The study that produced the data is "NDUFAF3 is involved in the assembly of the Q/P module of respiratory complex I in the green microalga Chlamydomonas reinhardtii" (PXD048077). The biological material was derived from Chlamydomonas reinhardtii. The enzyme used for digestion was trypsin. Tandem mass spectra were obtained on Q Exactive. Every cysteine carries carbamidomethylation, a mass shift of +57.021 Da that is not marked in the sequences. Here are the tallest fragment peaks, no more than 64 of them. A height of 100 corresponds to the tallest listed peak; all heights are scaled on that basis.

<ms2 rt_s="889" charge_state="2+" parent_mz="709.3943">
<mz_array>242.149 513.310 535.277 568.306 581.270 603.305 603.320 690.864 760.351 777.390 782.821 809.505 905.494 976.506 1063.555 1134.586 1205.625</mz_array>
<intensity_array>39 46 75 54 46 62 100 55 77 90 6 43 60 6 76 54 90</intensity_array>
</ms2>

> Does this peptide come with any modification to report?
No, none to report.

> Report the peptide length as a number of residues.
It contains 13 residues.

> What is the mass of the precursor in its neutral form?
The m/z less the proton mass (1.00728), all multiplied by 2, is 1416.774 Da.

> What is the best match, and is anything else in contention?
IVAASAKPVDYQR
Conf.: 99%

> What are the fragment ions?
m/z 603.32: y11^2
m/z 777.39: y6
m/z 1205.63: y11
m/z 760.35: y6-17
m/z 1063.56: y9
m/z 905.49: y7
m/z 1134.59: y10
m/z 513.31: b6
m/z 581.27: y4
m/z 242.15: int. VAA
m/z 976.51: y8

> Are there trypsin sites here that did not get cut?
Zero.

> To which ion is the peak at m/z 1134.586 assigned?
That's y10 at m/z 1134.586, in other words the last 10 residues (ASAKPVDYQR), charge 1+.

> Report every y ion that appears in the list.
y4, y6, y7, y8, y9, y10 and y11.

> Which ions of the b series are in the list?
b6.